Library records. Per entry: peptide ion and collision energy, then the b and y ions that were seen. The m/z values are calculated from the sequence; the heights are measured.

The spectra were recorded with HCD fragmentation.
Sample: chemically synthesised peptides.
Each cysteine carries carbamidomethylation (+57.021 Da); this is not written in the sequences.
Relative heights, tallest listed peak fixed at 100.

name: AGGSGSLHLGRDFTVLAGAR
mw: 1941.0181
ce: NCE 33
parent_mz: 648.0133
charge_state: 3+
#Peak m/z, rel_int, annotation
129.066, 18, b2
175.119, 13, y1
186.087, 12, b3
273.119, 5, b4
303.178, 8, y3
374.215, 18, y4
487.299, 27, y5
497.265, 1, b11^2
553.309, 3, y10^2
554.778, 5, b12^2
581.820, 55, y11^2
586.367, 12, y6
628.313, 4, b13^2
638.362, 66, y12^2
667.316, 9, b8
678.836, 7, b14^2
687.415, 13, y7
706.891, 100, y13^2
728.371, 4, b15^2
763.434, 39, y14^2
780.400, 5, b9
784.913, 3, b16^2
806.950, 28, y15^2
834.483, 12, y8
835.460, 70, y16^2
848.942, 3, b18^2
878.976, 29, y17^2
907.487, 40, y18^2
935.998, 40, y19^2
949.510, 6, y9
$$$$

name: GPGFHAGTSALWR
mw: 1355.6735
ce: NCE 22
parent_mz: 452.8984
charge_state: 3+
#Peak m/z, rel_int, annotation
155.081, 19, b2
175.119, 4, y1
212.103, 2, b3
237.645, 11, y3^2
248.619, 2, b5^2
273.163, 4, y4^2
284.137, 4, b6^2
312.648, 2, b7^2
316.679, 6, y5^2
361.198, 35, y2
363.172, 6, b8^2
367.203, 2, y6^2
406.688, 6, b9^2
442.206, 10, b10^2
474.282, 41, y3
496.230, 4, b5
498.749, 2, b11^2
499.762, 12, y9^2
545.319, 20, y4
567.267, 1, b6
573.296, 5, y10^2
601.807, 100, y11^2
624.289, 2, b7
632.352, 14, y5
650.333, 3, y12^2
725.337, 6, b8
733.399, 2, y6
790.421, 6, y7
812.369, 4, b9
861.458, 4, y8
883.406, 7, b10
$$$$

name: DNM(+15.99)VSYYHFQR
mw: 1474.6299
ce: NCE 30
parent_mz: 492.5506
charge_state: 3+
#Peak m/z, rel_int, annotation
175.119, 17, y1
230.077, 24, b2
294.156, 30, y4^2
303.178, 16, y2
375.688, 52, y5^2
377.113, 18, b3
450.246, 63, y3
457.219, 30, y6^2
500.735, 100, y7^2
550.270, 41, y8^2
587.305, 53, y4
623.787, 14, y9^2
750.368, 50, y5
913.432, 14, y6
1000.464, 22, y7
$$$$

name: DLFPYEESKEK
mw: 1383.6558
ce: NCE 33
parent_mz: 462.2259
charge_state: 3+
#Peak m/z, rel_int, annotation
147.113, 15, y1
229.118, 33, b2
246.145, 2, y4^2
276.155, 5, y2
376.187, 2, b3
404.250, 4, y3
456.719, 7, y7^2
491.282, 11, y4
505.245, 100, y8^2
578.780, 24, y9^2
620.325, 15, y5
749.368, 36, y6
912.431, 45, y7
1009.484, 8, y8
$$$$

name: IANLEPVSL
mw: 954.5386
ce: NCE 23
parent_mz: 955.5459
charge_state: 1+
#Peak m/z, rel_int, annotation
219.134, 2, y2
299.171, 5, b3
412.255, 6, b4
415.255, 100, y4
541.298, 52, b5
544.298, 10, y5
638.351, 4, b6
657.382, 2, y6
737.419, 21, b7
771.425, 3, y7
824.451, 12, b8
$$$$

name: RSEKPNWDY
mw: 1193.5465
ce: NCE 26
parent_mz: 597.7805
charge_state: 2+
#Peak m/z, rel_int, annotation
182.081, 2, y1
297.108, 4, y2
373.183, 5, b3
449.730, 20, b7^2
483.187, 3, y3
501.278, 22, b4
507.244, 100, b8^2
694.283, 9, y5
712.374, 9, b6
822.378, 1, y6
898.453, 1, b7
$$$$

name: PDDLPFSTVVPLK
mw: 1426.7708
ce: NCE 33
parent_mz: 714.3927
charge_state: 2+
#Peak m/z, rel_int, annotation
147.113, 12, y1
213.087, 13, b2
260.197, 6, y2
328.114, 100, b3
357.250, 45, y3
441.198, 21, b4
456.318, 10, y4
494.297, 3, y9^2
538.251, 3, b5
555.386, 2, y5
656.434, 2, y6
685.319, 2, b6
743.466, 6, y7
890.535, 6, y8
972.467, 2, b9
987.587, 61, y9
1071.536, 4, b10
1100.671, 3, y10
1330.725, 5, y12
$$$$